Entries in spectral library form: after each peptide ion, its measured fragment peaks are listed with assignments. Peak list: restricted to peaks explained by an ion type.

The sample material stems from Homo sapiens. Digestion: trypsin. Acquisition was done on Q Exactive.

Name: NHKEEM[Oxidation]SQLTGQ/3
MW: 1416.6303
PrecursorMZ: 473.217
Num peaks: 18
147.08 742 y1
159.08 141 int(TG)
187.07 995 y2-NH3
204.10 825 y2
216.10 189 int(SQ)
235.08 217 b2-NH3
252.11 605 b2
305.14 121 y3
311.13 112 b5-NH3(2+)
491.70 187 b8-H2O(2+)
548.25 171 b9-H2O(2+)
548.74 130 b9-NH3(2+)
872.36 207 b7
972.41 140 a8
983.39 576 b8-NH3
1000.41 999 b8
1113.50 406 b9
1196.53 148 b10-H2O
Confidence in the match: near certain

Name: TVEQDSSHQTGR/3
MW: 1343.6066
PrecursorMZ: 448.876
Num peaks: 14
173.13 999 a2
175.12 59 y1
201.12 168 b2
333.19 163 y3
386.69 56 y7(2+)
461.24 297 y4
499.22 117 y9-H2O(2+)
598.30 162 y5
685.34 147 y6
772.36 186 y7
887.39 306 y8
998.43 223 y9-NH3
1126.48 696 y10-H2O
1144.49 269 y10
Confidence in the match: near certain